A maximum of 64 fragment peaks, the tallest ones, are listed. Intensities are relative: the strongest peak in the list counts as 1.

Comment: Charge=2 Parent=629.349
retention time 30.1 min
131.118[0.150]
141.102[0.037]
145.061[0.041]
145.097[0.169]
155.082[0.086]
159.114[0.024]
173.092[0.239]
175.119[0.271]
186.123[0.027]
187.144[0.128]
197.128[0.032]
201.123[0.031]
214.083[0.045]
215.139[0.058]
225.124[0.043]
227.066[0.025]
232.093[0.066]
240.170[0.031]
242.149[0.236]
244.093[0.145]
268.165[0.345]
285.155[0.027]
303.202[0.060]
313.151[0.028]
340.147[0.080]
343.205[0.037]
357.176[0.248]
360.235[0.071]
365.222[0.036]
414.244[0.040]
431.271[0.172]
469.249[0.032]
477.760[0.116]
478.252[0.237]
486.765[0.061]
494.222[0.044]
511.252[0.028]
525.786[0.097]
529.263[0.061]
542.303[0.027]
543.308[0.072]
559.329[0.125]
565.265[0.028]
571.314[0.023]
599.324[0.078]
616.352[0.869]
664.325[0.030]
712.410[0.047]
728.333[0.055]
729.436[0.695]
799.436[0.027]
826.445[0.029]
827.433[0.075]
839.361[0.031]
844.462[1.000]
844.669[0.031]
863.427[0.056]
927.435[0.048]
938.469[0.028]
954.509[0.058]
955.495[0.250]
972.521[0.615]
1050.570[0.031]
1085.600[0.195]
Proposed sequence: ATLQDLGQAK[+57.0215]R (0.90)
Modifications: carbamidomethylation on K10; Matched intensity: 84%; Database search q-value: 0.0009; Protein match: Chaperonin GroEL (groEL, Q1LQS4); Position in protein: 312-322; Organism: Cupriavidus metallidurans; Neutral mass: 1256.683 Da; Order not shown by the fragments: A1-T2
Fragment matches:
a2 145.10
b2-H2O 155.08
b2 173.09
y1 175.12
int TL-CO 187.14
int TL-H2O 197.13
int TL 215.14
int LQ 242.15
int QD 244.09
b3-H2O 268.17
y2-NH3 343.21
int LQD 357.18
y2 360.24
y6 2+ 365.22
y3-NH3 414.24
y3 431.27
y8-H2O 2+ 477.76
y8-NH3 2+ 478.25
y8 2+ 486.77
b5-H2O 511.25
b5 529.26
y9 2+ 543.31
y4 559.33
y5-NH3 599.32
y5 616.35
y6-NH3 712.41
y6 729.44
y7-H2O 826.45
b8 827.43
y7 844.46
y8-H2O 954.51
y8-NH3 955.50
y8 972.52
y9 1085.60

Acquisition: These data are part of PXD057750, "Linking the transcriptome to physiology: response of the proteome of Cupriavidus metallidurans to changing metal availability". The biological source of the sample is Cupriavidus metallidurans CH34. Conditions of this sample: medium: Tris-buffered mineral salt medium with sodium gluconate. Digestion of the proteins employed trypsin. The peptide ions were fragmented by HCD; the mass spectrometer was Orbitrap Exploris 480.